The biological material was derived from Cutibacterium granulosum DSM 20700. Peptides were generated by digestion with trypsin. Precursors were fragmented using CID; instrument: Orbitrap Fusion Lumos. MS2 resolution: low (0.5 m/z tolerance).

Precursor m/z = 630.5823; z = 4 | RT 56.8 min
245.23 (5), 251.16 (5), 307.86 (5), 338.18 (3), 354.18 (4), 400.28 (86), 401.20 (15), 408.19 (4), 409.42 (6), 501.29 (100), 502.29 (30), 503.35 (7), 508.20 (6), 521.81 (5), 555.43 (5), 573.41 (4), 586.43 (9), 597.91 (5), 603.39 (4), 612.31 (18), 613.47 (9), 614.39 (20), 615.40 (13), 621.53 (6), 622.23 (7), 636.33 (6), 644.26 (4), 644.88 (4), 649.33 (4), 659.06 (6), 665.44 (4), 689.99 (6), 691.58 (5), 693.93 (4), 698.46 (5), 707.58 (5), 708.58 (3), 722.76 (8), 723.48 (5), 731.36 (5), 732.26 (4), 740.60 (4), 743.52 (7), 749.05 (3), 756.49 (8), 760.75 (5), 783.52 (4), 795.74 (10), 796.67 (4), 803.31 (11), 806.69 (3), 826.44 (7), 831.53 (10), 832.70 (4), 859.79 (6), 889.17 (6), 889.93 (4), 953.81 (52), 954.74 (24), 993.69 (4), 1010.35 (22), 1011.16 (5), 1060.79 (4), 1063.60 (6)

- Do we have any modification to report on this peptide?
  Modifications to report: none.

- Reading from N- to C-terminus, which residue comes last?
  Arginine (R).

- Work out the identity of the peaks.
  400.28: y(3) +PQR, 501.29: y(4) +T, 614.39: y(5) +I, 743.52: y(6) +E, 722.76: b(14) 2+, 795.74: b(15) 2+ +F, 831.53: b(16) 2+ +A, 889.17: b(17) 2+ +D, 953.81: b(18) 2+ +E, 1010.35: b(19) 2+ +I, 401.20: y(3) isotope, 502.29: y(4) isotope

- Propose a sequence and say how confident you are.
  IPVFSGHGLVVHAEFADEITPQR 99%